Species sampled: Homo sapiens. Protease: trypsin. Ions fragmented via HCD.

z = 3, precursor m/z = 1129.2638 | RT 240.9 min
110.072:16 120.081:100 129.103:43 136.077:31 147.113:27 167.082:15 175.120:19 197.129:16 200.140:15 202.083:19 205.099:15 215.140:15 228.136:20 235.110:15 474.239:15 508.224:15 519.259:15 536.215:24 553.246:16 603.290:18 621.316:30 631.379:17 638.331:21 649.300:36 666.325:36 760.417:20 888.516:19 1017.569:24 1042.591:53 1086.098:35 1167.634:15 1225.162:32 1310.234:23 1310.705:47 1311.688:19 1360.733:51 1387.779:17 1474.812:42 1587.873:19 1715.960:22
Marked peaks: Imm-F (120.081); y1-18 (129.103); Imm-Y (136.077); y1 (147.113); int. IT-18 (197.129); int. NI-28 (200.140); int. SN (202.083); b2 (205.099); int. IT (215.140); int. NI (228.136); int. FS (235.110); b5-17 (536.215); b5 (553.246); y6 (631.379); a6 (638.331); b6-17 (649.300); b6 (666.325); y7 (760.417); y8 (888.516); y9 (1017.569); y20^2 (1042.591); y21^2 (1086.098); y22^2 (1167.634); y23^2 (1225.162); y26^2 (1360.733); y13 (1387.779); y14 (1474.812); y15 (1587.873); y16 (1715.960)
Peptide call: FGFSNITGIDYSPSAIQLSGSIIEKEGLSNIK - near certain
PTMs: none
Chemical formula: C152H241N37O50
Backbone bonds with an ion: 16 of 31
Protein's organism: Homo sapiens